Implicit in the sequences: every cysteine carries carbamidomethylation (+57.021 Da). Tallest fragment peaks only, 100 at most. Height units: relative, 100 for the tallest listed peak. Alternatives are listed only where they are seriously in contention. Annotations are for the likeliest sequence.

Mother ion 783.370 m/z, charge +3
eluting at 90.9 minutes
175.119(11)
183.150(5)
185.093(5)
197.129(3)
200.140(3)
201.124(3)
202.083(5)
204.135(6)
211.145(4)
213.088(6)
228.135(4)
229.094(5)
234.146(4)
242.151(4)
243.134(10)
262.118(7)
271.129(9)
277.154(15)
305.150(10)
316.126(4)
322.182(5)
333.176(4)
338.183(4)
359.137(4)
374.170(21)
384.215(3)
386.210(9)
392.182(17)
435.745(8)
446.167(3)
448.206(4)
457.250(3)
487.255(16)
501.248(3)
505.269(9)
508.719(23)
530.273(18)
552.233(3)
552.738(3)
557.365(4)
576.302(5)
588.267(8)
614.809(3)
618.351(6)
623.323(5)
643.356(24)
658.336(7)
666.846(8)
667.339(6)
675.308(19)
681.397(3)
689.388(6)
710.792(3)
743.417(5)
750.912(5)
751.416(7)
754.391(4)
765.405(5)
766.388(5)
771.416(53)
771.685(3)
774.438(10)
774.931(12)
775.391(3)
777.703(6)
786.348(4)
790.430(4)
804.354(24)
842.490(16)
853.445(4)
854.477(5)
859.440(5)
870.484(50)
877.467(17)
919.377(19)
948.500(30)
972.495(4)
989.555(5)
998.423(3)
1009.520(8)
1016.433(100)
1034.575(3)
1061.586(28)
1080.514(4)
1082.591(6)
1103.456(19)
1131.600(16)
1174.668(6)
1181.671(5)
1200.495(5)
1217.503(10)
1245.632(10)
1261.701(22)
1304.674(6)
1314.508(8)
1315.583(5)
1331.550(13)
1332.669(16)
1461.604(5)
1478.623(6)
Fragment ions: 175.119 [y1 +R], 338.183 [y2 +Y], 501.248 [y3 +Y], 675.308 [y5 +SS], 804.354 [y6 +E], 919.377 [y7 +D], 1016.433 [y8 +P], 508.719 [y8^2], 1103.456 [y9 +S], 552.233 [y9^2], 1217.503 [y10 +N], 1331.550 [y11 +N], 1478.623 [y12 +F], 530.273 [b4], 643.356 [b5 +L], 322.182 [b5^2], 771.416 [b6 +Q], 386.210 [b6^2], 870.484 [b7 +V], 435.745 [b7^2], 1131.600 [b9 +FN], 1245.632 [b10 +N], 623.323 [b10^2], 1332.669 [b11 +S], 666.846 [b11^2], 786.348 [y6-H2O], 998.423 [y8-H2O], 1200.495 [y10-NH3], 1314.508 [y11-NH3], 1461.604 [y12-NH3], 754.391 [b6-NH3], 853.445 [b7-NH3], 614.809 [b10-NH3^2], 743.417 [a6], 842.490 [a7], 1304.674 [a11], 777.703 [precursor-NH3^3], 185.093 [internal SP], 200.140 [internal QV-CO], 202.083 [internal NS], 213.088 [internal PD], 228.135 [internal QV], 229.094 [internal NN], 242.151 [internal LQ], 262.118 [internal FN], 316.126 [internal NNS], 552.738 [y9^2 M+1]
Interpretation: [Acetyl]-RSPFLQVFNNSPDESSYYR
Confidence: 80%
Also possible: something unlisted [20%]
Observed mass: 2347.088 Da

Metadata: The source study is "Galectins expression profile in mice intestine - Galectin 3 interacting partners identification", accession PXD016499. The sample is from Mus musculus. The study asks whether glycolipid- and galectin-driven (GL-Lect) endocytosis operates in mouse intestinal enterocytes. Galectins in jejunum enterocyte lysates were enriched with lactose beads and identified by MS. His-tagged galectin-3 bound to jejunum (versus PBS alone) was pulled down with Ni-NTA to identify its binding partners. Sample conditions: strain: C57BL/6; material: jejunum enterocytes. Peptides were generated by digestion with trypsin. Spectra were acquired by HCD fragmentation.